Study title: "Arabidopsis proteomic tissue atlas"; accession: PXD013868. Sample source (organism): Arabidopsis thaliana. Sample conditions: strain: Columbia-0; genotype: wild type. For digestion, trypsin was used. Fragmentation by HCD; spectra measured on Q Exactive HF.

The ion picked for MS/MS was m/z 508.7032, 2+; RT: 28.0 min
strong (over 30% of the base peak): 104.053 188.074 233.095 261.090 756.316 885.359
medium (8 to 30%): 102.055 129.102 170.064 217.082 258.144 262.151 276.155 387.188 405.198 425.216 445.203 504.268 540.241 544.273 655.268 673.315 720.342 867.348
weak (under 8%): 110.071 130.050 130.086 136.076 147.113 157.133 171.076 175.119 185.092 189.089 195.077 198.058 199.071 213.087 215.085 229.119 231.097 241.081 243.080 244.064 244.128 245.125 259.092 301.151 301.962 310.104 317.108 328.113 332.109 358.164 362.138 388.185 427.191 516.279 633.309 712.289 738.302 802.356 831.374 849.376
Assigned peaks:
* 102.055 = imm(E)
* 104.053 = imm(M)
* 136.076 = imm(Y)
* 175.119 = y1
* 189.089 = internal-TD-CO
* 199.071 = internal-TD-H2O
* 213.087 = internal-ET-H2O
* 217.082 = internal-TD
* 231.097 = internal-ET
* 233.095 = a2
* 243.080 = b2-H2O
* 245.125 = y2-NH3
* 261.090 = b2
* 262.151 = y2
* 332.109 = internal-TDD
* 362.138 = b3
* 425.216 = y3
* 540.241 = y4
* 655.268 = y5
* 738.302 = y6-H2O
* 756.316 = y6
* 867.348 = y7-H2O
* 885.359 = y7
Top candidate: METDDYSR - 0.99
PTMs: none
Elemental formula: C40H61N11O18S
Calculated monoisotopic mass: 1015.3917 Da
Mass error: +0.2 ppm
Share of listed intensity explained: 62%
Bond coverage: 7 of 7
Order not fixed by the main ion series: none
Likely co-fragmented peptide: KDSGGVEESEVEEK/3 at m/z 507.90, with y1 147.113, b2 244.128, y2 276.155, b4 388.185, y3 405.198, b5 445.203, y4 504.268, b6 544.273, y5 633.309, b7 673.315, y6 720.342, b8 802.356